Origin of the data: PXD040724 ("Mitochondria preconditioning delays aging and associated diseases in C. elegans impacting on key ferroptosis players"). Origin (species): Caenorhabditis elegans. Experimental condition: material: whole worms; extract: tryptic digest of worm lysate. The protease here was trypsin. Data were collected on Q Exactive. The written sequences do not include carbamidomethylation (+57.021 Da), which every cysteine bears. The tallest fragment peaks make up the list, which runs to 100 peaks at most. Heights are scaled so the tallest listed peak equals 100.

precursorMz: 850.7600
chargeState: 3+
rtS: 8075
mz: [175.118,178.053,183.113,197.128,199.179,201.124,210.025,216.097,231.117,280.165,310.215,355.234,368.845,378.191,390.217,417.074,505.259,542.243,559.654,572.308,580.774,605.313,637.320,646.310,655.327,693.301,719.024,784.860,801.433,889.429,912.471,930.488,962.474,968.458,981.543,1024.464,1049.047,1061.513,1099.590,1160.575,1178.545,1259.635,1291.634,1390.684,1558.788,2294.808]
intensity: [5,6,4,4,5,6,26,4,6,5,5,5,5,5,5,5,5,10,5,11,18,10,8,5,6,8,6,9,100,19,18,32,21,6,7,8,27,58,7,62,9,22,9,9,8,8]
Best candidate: FKEQCPSLSTLVVMEPVTDELK (prob. 90%)
Mods: only the fixed ones | Elemental formula: C112H184N26O37S2 | Calculated monoisotopic mass: 2549.2757 Da | Mass error: -6.9 ppm | Share of listed intensity explained: 64% | Bonds covered: 8 of 21 | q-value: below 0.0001 | Taxon: Caenorhabditis elegans | Residues the ladder does not order: F1-C5, P6-T10, P16-V17, T18-K22
Annotated peaks: 183.113 (int(SL-H2O)); 197.128 (int(PV)); 201.124 (int(SL)); 231.117 (int(VM)); 542.243 (int(PVTDE)); 580.774 (b10-H2O^2); 605.313 (y5); 637.320 (b11-H2O^2); 646.310 (b11^2); 655.327 (int(PVTDEL)); 693.301 (b5); 801.433 (y7); 912.471 (y8-H2O); 930.488 (y8); 1061.513 (y9); 1160.575 (y10); 1178.545 (b10); 1259.635 (y11); 1291.634 (b11); 1390.684 (b12)